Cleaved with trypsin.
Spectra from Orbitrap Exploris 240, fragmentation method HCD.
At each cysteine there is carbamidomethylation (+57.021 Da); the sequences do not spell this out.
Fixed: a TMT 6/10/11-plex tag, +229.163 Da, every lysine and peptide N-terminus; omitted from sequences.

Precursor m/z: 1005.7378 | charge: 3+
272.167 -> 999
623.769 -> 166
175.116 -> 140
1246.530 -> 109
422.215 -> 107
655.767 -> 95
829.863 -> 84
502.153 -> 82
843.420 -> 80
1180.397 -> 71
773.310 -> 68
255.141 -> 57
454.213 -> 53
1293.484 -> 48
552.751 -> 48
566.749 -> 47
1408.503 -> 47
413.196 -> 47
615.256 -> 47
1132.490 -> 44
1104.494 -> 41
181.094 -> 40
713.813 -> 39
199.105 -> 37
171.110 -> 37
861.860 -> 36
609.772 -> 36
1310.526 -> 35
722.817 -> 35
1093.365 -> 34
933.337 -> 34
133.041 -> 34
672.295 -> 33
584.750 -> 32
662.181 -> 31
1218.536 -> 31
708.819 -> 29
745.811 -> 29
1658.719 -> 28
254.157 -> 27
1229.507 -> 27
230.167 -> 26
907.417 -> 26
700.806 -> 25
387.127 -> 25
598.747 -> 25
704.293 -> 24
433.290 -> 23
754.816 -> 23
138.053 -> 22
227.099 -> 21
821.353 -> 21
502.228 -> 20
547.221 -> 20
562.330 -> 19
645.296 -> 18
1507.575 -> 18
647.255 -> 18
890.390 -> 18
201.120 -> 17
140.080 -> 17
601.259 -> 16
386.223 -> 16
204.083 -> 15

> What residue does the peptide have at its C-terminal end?
R, arginine.

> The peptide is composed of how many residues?
22 residues.

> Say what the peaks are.
y1 +R: 175.116
y2 +P: 272.167
y4 +CD: 547.221
y6 +PE: 773.310
y7 +C: 933.337
y8 +C: 1093.365
y9 +S: 1180.397
y10 +L: 1293.484
y11 +D: 1408.503
y12 +V: 1507.575
b5: 907.417
b5(2+): 454.213
b7(2+) +CE: 598.747
b8 +N: 1310.526
b8(2+): 655.767
b9(2+) +P: 704.293
b10(2+) +T: 754.816
b12(2+) +VD: 861.860
y2-H2O: 254.157
y2-NH3: 255.141
b5-CH4SO: 843.420
b5-NH3: 890.390
b7-CH4SO: 1132.490
b8-CH4SO: 1246.530
b10-H2O(2+): 745.811
b12-CH4SO: 1658.719
PT-CO internal: 171.110
PT-H2O internal: 181.094
PT internal: 199.105
TV internal: 201.120
PE internal: 227.099
CPE internal: 387.127
PTVD internal: 413.196
PECD internal: 502.153
immonium C(cam): 133.041
cleaved tag: 230.167

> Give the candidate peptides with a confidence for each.
RM[+15.9949]VCDCENPTVDLSCCPECDPR
Posterior probability: 99%
Next best: none in contention

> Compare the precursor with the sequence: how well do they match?
Theoretical m/z = 1005.7513, thus error = -13.5 ppm.

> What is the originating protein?
Protein kinase C-binding protein NELL2 (Nell2, Q61220), residues 677 to 698.

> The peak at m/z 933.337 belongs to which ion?
That's y7 at m/z 933.337, in other words the last 7 residues (CPECDPR), charge 1+.